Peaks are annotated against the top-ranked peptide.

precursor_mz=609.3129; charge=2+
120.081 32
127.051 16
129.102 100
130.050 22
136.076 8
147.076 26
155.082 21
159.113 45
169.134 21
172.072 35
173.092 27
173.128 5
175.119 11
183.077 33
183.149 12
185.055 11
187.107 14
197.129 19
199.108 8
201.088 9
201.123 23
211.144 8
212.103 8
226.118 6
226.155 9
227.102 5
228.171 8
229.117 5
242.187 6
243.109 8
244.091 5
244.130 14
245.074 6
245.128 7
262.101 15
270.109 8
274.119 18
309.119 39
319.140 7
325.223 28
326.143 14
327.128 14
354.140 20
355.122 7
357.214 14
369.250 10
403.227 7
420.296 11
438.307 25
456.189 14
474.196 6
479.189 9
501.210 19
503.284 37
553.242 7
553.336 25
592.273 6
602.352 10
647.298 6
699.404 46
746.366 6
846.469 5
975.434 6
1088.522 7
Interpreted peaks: Imm-F at 120.081 | y1-17 at 130.050 | y1 at 147.076 | a2 at 173.092 | b2-18 at 183.077 | b2 at 201.088 | internal AGN at 243.109 | y2-18 at 244.091 | y2-17 at 245.074 | y2 at 262.101 | internal GNF at 319.140 | internal PVK at 325.223 | b4-18 at 354.140 | b4-17 at 355.122 | internal KLD at 357.214 | internal PVKL at 438.307 | b5-18 at 501.210 | y4 at 503.284 | internal PVKLD at 553.336 | y5 at 602.352 | y6 at 699.404 | y7 at 846.469
Peptide candidates:
- EAGNFPVKLDQ 99%
Modifications: none
Monoisotopic mass: 1216.6088 Da
Mass error: +2.0 ppm
Explained intensity: 41%
Bonds covered: 7 of 10
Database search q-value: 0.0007
Observed mass: 1216.611 Da

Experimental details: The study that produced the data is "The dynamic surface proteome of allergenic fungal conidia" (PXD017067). Sample conditions: organism: Alternaria alternata; material: resting conidia. The proteins underwent trypsin digestion. For these measurements the instrument was Q Exactive.